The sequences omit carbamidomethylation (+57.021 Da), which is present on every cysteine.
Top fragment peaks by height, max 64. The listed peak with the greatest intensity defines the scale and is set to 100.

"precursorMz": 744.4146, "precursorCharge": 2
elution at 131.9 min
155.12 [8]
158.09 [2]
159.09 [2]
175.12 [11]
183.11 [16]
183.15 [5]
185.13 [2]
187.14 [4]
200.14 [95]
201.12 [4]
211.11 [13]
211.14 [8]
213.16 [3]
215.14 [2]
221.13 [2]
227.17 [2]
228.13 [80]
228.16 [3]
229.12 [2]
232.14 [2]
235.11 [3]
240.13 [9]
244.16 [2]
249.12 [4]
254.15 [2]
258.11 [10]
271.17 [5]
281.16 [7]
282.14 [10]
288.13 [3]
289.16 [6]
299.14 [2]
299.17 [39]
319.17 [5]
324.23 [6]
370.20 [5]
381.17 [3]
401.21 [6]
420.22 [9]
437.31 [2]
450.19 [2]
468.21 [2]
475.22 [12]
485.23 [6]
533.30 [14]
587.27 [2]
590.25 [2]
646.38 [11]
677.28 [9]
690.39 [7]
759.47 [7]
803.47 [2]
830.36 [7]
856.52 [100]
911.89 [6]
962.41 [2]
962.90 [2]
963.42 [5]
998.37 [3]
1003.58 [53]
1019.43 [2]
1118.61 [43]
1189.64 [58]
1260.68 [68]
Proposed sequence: NLAADFPIILTSGR [very strong]
Modifications: none
Calculated monoisotopic mass: 1486.8144 Da
Precursor error: +0.2 ppm
Intensity explained: 82%
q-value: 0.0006
Measured neutral mass: 1486.815 Da
Order not shown by the fragments: N1-L2
Marked peaks: 175.12 y1, 232.14 y2, 319.17 y3, 420.22 y4, 533.30 y5, 646.38 y6, 759.47 y7, 856.52 y8, 1003.58 y9, 1118.61 y10, 1189.64 y11, 1260.68 y12, 228.13 b2, 299.17 b3, 370.20 b4, 485.23 b5, 158.09 y1-NH3, 211.11 b2-NH3, 281.16 b3-H2O, 282.14 b3-NH3, 468.21 b5-NH3, 200.14 a2, 271.17 a3, 183.15 internal PI-CO, 185.13 internal LA, 187.14 internal LT-CO, 211.14 internal PI, 215.14 internal LT, 227.17 internal II, 258.11 internal AAD, 324.23 internal PII

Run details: Digestion was done with trypsin. The data come from Q Exactive.